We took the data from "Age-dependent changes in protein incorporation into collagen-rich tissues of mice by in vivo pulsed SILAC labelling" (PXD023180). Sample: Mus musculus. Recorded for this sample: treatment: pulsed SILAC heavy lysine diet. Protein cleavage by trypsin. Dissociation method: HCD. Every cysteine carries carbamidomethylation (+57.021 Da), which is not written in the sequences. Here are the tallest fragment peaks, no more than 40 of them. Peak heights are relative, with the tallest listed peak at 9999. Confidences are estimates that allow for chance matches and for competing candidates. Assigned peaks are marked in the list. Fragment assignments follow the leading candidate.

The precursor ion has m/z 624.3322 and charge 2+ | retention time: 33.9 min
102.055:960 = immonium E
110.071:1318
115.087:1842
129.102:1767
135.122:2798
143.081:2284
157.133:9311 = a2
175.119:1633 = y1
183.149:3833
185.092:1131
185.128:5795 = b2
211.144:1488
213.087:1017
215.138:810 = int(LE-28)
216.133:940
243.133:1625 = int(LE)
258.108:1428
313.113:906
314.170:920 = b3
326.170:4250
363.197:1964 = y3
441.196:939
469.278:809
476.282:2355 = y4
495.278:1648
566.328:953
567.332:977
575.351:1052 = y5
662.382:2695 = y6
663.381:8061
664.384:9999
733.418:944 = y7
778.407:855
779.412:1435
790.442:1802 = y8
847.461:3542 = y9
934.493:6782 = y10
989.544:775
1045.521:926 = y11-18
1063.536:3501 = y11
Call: ALESGGASVISTR [0.99]
Mods: none; Monoisotopic mass: 1246.6517 Da; Precursor error: -1.5 ppm; Backbone bonds with an ion: 10 of 12; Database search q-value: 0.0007; Neutral mass: 1246.650 Da; Specificity: one end was not made by the enzyme